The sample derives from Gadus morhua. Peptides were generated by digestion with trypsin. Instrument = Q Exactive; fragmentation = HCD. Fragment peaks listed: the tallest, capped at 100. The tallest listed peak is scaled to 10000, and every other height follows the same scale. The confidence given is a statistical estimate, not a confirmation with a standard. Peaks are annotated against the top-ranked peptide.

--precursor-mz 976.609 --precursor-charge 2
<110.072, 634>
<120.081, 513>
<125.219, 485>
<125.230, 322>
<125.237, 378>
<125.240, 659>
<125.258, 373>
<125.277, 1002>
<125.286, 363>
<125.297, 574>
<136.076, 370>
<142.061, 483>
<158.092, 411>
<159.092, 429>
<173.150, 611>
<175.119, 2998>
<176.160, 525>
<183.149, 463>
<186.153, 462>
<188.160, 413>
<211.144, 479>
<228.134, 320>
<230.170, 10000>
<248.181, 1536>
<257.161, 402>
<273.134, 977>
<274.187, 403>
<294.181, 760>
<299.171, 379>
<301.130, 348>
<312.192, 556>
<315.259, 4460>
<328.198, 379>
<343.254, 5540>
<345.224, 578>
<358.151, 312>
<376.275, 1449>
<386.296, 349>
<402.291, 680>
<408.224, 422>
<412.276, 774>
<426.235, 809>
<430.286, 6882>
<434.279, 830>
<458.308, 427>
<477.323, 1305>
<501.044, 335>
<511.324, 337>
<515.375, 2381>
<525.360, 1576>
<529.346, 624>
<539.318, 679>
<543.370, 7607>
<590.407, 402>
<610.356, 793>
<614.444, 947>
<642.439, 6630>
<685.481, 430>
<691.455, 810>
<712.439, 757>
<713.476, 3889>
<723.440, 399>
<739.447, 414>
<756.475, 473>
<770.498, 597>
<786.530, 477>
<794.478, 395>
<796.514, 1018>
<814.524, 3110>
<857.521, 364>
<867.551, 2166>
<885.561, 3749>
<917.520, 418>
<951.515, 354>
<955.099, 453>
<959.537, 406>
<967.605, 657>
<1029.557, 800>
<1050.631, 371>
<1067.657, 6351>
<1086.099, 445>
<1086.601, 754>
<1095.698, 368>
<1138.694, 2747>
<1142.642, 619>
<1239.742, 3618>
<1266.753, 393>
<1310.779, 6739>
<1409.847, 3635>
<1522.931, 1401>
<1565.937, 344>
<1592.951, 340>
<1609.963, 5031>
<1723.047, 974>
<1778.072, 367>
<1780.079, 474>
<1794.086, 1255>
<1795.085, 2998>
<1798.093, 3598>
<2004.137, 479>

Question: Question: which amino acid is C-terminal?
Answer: Arginine (R).

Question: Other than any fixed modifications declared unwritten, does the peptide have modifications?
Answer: Yes, specifically a TMT 6/10/11-plex tag on the N-terminus.

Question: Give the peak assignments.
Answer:
175.12: y1 +R
274.19: y2 +V
345.22: y3 +A
458.31: y4 +L
529.35: y5 +A
756.48: y7 +NL
857.52: y8 +T
1067.66: y10 +PL
1138.69: y11 +A
1239.74: y12 +T
1409.85: y14 +VA
1522.93: y15 +L
1609.96: y16 +S
343.25: b1 +(tmt)-I
430.29: b2 +S
543.37: b3 +L
642.44: b4 +V
713.48: b5 +A
814.52: b6 +T
885.56: b7 +A
1095.70: b9 +PL
1310.78: b11 +TN
158.09: y1-NH3
257.16: y2-NH3
328.20: y3-NH3
739.45: y7-NH3
1050.63: y10-NH3
1592.95: y16-NH3
412.28: b2-H2O
525.36: b3-H2O
796.51: b6-H2O
867.55: b7-H2O
315.26: a1
402.29: a2
515.38: a3
614.44: a4
685.48: a5
786.53: a6
967.61: precursor-H2O++
183.15: int(PL-CO)
211.14: int(PL)
228.13: int(NL)
294.18: int(PLT-H2O)
299.17: int(NLA)
312.19: int(PLT)
426.24: int(PLTN)
539.32: int(PLTNL)
610.36: int(PLTNLA)
230.17: cleaved tag

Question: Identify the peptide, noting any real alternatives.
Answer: (tmt)-ISLVATAPLTNLALAVR, probability 0.99